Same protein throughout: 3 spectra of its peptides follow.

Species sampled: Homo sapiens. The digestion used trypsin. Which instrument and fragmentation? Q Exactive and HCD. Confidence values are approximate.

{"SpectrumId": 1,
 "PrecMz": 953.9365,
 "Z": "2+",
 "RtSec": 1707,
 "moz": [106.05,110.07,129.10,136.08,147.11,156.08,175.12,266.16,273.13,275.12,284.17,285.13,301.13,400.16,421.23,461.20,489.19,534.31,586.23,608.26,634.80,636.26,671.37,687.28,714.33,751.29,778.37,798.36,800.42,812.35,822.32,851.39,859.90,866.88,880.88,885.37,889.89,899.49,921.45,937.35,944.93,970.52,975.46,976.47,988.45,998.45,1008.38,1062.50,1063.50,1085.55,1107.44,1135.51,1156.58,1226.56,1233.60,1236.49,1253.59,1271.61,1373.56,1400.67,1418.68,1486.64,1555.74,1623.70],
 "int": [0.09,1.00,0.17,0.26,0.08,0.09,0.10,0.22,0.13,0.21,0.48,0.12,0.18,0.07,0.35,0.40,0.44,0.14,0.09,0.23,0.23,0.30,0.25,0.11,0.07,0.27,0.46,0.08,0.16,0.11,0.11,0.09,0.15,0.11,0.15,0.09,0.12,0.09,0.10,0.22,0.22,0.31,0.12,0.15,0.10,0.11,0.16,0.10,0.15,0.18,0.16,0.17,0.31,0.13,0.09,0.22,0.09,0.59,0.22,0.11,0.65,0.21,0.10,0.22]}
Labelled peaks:
147.11  y(1) +K
284.17  y(2) +H
421.23  y(3) +H
534.31  y(4) +L
671.37  y(5) +H
800.42  y(6) +E
899.49  y(7) +V
970.52  y(8) +A
1085.55  y(9) +D
1156.58  y(10) +A
1271.61  y(11) +D
1418.68  y(12) +F
1555.74  y(13) +H
778.37  y(13)²⁺
859.90  y(14)²⁺ +Y
489.19  b(4)
636.26  b(5) +F
751.29  b(6) +D
822.32  b(7) +A
937.35  b(8) +D
1008.38  b(9) +A
1107.44  b(10) +V
1236.49  b(11) +E
1373.56  b(12) +H
687.28  b(12)²⁺
1486.64  b(13) +L
1623.70  b(14) +H
812.35  b(14)²⁺
880.88  b(15)²⁺ +H
129.10  y(1)-H2O
266.16  y(2)-H2O
1253.59  y(11)-H2O
1400.67  y(12)-H2O
851.39  y(14)-NH3²⁺
461.20  a(4)
608.26  a(5)
944.93  parent-H2O²⁺
273.13  internal-YH-CO
275.12  internal-HH
285.13  internal-HF
301.13  internal-YH
400.16  internal-HFD
110.07  imm H
136.08  imm Y
Ranked matches:
  GMYHFDADAVEHLHHK: very high, 99%

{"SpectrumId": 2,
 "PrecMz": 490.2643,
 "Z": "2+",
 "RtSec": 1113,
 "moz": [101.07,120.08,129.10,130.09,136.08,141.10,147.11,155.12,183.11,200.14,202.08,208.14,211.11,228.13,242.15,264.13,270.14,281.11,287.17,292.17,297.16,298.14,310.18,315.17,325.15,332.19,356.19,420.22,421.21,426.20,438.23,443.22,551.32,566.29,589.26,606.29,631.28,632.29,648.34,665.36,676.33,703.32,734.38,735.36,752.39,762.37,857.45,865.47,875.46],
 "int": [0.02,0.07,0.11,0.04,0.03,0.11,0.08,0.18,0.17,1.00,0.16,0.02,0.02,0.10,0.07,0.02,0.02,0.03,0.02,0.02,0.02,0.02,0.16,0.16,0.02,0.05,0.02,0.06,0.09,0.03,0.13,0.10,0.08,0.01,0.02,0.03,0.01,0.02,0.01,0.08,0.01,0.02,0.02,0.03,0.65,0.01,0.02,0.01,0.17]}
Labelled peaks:
147.11  y(1) +K
310.18  y(2) +Y
438.23  y(3) +Q
551.32  y(4) +L
665.36  y(5) +N
752.39  y(6) +S
865.47  y(7) +I
228.13  b(2) +NI
315.17  b(3) +S
129.10  y(1)-H2O
130.09  y(1)-NH3
292.17  y(2)-H2O
420.22  y(3)-H2O
421.21  y(3)-NH3
648.34  y(5)-NH3
734.38  y(6)-H2O
735.36  y(6)-NH3
211.11  b(2)-NH3
297.16  b(3)-H2O
298.14  b(3)-NH3
200.14  a(2)
287.17  a(3)
202.08  internal-SN
242.15  internal-LQ
356.19  internal-NLQ
443.22  internal-SNLQ
101.07  imm Q
136.08  imm Y
Ranked matches:
  NISNLQYK: very high, 99%

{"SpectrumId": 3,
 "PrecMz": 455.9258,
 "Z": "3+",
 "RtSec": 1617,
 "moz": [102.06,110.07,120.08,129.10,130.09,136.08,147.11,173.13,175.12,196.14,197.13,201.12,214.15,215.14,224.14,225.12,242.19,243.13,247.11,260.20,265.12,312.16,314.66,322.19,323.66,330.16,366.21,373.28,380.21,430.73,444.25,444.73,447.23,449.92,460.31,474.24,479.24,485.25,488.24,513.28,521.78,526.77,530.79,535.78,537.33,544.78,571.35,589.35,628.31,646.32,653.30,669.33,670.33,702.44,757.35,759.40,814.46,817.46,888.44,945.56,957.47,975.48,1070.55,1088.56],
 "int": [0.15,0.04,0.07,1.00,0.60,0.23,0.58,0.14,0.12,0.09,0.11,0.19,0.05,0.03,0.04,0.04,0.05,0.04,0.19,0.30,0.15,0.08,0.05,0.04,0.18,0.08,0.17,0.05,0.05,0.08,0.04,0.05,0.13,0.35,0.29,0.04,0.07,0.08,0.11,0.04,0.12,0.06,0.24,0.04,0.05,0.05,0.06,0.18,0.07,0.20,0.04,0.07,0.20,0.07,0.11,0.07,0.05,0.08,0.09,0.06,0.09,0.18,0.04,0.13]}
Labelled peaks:
147.11  y(1) +K
260.20  y(2) +I
373.28  y(3) +I
460.31  y(4) +S
589.35  y(5) +E
702.44  y(6) +L
817.46  y(7) +D
945.56  y(8) +K
537.33  y(9)²⁺ +K
129.10  y(1)-H2O
130.09  y(1)-NH3
242.19  y(2)-H2O
571.35  y(5)-H2O
646.32  b(5)-H2O
323.66  b(5)-H2O²⁺
759.40  b(6)-H2O
380.21  b(6)-H2O²⁺
888.44  b(7)-H2O
444.73  b(7)-H2O²⁺
975.48  b(8)-H2O
488.24  b(8)-H2O²⁺
1088.56  b(9)-H2O
544.78  b(9)-H2O²⁺
102.06  a(1)
265.12  a(2)
449.92  parent-H2O³⁺
173.13  internal-SI-CO
201.12  internal-SI
215.14  internal-LE-CO
225.12  internal-LE-H2O
243.13  internal-LE
312.16  internal-LES-H2O
330.16  internal-LES
136.08  imm Y
Ranked matches:
  EYKKDLESIIK: very high, 99%

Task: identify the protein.
Nebulette (NEBL, O76041).

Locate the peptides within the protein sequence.
GMYHFDADAVEHLHHK (313-328), EYKKDLESIIK (448-458), NISNLQYK (651-658).

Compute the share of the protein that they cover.
Residues covered: 35; residues in the protein: 1014; coverage: 3%.